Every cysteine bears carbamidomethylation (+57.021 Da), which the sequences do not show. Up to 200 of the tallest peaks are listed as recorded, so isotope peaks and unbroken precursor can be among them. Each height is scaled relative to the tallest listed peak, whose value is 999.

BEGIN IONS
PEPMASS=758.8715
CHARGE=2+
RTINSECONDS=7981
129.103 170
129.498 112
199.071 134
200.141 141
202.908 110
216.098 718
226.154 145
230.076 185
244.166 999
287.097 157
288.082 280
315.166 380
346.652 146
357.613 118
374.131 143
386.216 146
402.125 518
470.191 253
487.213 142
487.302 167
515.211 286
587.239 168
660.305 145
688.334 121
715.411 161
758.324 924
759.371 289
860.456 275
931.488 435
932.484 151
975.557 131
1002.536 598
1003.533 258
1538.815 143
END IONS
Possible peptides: {"DGDNIAAGESIMVPK": "probable"}
Mods: none; Calculated monoisotopic mass: 1515.7239 Da; Precursor mass error: +3.0 ppm; Measured neutral mass: 1515.728 Da
Peaks accounted for:
- y2, 244.166
- y10, 1002.536
- b4, 402.125
- y9, 931.488
- b5, 515.211
- b3, 288.082
- y8, 860.456
- y10 M+1, 1003.533
- DN internal, 230.076
- y1-H2O, 129.103
- GDN internal, 287.097
- y9 M+1, 932.484
- y2-H2O, 226.154
- a4, 374.131
- a5, 487.213

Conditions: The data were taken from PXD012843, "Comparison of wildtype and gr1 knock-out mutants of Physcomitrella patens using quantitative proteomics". The material is from Physcomitrium patens. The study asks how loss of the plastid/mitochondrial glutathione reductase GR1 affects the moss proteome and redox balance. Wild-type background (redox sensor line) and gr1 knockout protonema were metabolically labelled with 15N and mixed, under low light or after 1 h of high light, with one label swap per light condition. 15N metabolic labelling of protonema, mill homogenisation, SDS extraction, FASP tryptic digestion; nanoLC C18 50 cm gradient on Q Exactive Plus, positive mode, top-12 HCD data-dependent acquisition. Sample details: material: protonema; treatment: high light; time: 1 h; mixed genotypes: wild type background (plastid roGFP2 sensor line) and gr1 knockout. Protease for the digest: trypsin. Fragmentation | HCD.